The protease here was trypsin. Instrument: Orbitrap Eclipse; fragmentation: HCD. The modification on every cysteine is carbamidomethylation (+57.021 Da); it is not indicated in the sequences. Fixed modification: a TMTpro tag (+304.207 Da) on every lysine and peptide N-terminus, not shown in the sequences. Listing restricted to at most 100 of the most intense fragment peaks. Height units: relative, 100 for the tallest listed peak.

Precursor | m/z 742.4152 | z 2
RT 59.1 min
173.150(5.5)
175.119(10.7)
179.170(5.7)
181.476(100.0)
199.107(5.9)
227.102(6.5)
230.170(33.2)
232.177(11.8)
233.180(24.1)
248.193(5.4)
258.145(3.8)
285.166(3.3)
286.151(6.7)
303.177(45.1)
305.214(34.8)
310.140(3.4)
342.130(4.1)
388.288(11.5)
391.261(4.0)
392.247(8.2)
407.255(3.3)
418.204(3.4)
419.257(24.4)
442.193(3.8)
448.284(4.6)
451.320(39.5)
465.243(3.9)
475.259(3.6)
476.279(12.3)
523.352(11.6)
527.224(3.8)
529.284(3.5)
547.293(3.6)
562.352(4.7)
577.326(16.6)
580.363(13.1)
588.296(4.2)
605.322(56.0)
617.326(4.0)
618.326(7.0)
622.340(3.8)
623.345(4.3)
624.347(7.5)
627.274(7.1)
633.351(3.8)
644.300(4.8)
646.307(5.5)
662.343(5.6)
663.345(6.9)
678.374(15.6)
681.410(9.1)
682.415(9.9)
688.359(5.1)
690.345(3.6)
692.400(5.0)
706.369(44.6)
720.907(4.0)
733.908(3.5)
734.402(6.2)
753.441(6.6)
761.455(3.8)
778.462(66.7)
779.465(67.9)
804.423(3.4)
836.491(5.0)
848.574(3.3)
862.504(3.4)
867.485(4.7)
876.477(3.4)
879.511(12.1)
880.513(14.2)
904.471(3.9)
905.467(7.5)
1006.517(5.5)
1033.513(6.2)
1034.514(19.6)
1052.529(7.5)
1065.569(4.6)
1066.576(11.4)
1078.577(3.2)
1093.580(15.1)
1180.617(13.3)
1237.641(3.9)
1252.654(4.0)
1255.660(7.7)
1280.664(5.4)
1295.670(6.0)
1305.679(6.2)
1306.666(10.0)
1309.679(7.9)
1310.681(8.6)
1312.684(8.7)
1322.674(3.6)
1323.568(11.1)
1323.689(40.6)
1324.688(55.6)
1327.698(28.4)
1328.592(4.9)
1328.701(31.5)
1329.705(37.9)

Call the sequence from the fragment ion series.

Precursor at m/z 742.4152 and 2+, hence neutral mass 1482.816 Da.

Series: y; read from: C-terminus; start: water plus a proton (19.018):
y1 451.320: +432.302 = K(+304.21)
y2 580.363: +129.043 = E
y3 681.410: +101.047 = T
y4 778.462: +97.052 = P
y5 879.511: +101.049 = T
y7 1065.569: +186.058 = tentatively A + D, or E + G, order unknown
From the final y ion to the full peptide (MH+): 418.25 = N with the terminal +304.21

b ions, from the N-terminus, starting at a proton (1.007):
b1 419.257: +418.250 = N with the terminal +304.21
b2 476.279: +57.022 = G
b3 605.322: +129.043 = E
b4 706.369: +101.047 = T
b6 904.471: +198.102 = tentatively P + T, order unknown
b7 1033.513: +129.042 = E
Step from the final b ion to the whole peptide (MH+ - H2O): 432.30 = K(+304.21)

The peptide NGETPTEK is the match, with a theoretical mass of 1482.818 Da.

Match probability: 99%
Assignments:
451.320	y1
580.363	y2
681.410	y3
778.462	y4
879.511	y5
1065.569	y7
419.257	b1
476.279	b2
605.322	b3
706.369	b4
904.471	b6
1033.513	b7
562.352	y2-H2O
588.296	b3-NH3
688.359	b4-H2O
391.261	a1
448.284	a2
577.326	a3
678.374	a4
876.477	a6
733.908	precursor-NH3²⁺
305.214	tag ion